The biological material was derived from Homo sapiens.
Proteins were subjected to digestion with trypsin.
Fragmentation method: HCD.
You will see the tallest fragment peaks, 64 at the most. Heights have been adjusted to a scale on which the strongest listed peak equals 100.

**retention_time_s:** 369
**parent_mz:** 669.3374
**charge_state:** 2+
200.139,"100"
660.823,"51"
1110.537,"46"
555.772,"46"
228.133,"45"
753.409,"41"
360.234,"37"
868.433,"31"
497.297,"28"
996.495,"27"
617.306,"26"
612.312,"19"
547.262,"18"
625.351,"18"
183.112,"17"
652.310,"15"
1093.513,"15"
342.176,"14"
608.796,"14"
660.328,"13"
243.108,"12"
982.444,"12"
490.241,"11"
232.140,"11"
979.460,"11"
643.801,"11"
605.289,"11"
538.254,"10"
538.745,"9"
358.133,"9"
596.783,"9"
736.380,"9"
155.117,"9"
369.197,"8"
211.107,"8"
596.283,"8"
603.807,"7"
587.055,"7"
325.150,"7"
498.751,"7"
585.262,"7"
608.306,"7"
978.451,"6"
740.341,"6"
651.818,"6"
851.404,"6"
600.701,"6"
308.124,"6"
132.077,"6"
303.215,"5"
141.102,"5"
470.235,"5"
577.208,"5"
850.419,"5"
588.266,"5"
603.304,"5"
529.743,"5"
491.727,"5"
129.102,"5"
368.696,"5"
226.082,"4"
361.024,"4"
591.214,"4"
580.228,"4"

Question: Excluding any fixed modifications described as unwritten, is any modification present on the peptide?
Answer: Negative.

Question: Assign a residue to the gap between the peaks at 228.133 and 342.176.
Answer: A gap of 114.043 fits asparagine (N), residue mass 114.043.

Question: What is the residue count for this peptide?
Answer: 11 amino acid residues.

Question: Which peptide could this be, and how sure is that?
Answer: NLNQDQQHGRK - 99%

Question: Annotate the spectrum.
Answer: y1-H2O (129.102), a2 (200.139), b2-NH3 (211.107), b2 (228.133), int(NQ) (243.108), y2 (303.215), b3-NH3 (325.150), b3 (342.176), int(NQD) (358.133), y3 (360.234), y6-NH3^2+ (368.696), b4 (470.235), y8-NH3^2+ (490.241), y4 (497.297), y8^2+ (498.751), y9-NH3^2+ (547.262), y9^2+ (555.772), b5 (585.262), b10^2+ (596.283), b10^2+ 13C (596.783), y10-H2O^2+ (603.304), y10-NH3^2+ (603.807), y10^2+ (612.312), y5 (625.351), precursor-H2O^2+ (660.328), precursor-NH3^2+ (660.823), y6-NH3 (736.380), y6 (753.409), y7-H2O (850.419), y7-NH3 (851.404), y7 (868.433), y8-NH3 (979.460), y8 (996.495), y9-NH3 (1093.513), y9 (1110.537)

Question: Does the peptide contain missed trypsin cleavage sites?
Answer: The count is 1, after R10.